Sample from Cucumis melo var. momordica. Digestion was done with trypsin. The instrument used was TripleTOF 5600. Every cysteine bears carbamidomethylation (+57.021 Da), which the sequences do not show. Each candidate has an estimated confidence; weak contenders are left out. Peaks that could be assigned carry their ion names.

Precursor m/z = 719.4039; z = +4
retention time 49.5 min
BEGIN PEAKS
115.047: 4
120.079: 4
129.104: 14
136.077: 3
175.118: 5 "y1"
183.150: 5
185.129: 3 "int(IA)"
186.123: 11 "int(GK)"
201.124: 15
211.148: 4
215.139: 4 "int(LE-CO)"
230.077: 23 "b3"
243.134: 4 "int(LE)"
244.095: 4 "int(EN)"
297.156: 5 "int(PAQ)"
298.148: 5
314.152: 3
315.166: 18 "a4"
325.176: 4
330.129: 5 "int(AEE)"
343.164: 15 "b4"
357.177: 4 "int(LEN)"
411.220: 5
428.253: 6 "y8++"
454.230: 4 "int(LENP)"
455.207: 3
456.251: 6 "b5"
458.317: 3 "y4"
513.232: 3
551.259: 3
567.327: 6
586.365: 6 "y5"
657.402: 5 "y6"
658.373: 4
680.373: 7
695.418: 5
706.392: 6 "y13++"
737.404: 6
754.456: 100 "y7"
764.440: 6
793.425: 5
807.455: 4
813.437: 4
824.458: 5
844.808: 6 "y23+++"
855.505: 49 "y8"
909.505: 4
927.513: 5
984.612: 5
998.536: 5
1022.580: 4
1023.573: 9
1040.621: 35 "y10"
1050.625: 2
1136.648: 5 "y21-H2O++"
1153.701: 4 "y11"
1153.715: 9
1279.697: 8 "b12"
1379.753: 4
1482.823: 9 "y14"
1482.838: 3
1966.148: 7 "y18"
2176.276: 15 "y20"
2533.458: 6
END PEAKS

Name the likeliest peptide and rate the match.
* GGDILENPILKEIAEELGKTPAQVALR: 0.99

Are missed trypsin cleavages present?
2 found, after K11 and K19.

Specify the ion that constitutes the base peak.
Ion: y7. m/z: 754.456. Corresponds to the last 7 residues (PAQVALR), charge 1+.

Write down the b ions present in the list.
b3, b4, b5 and b12.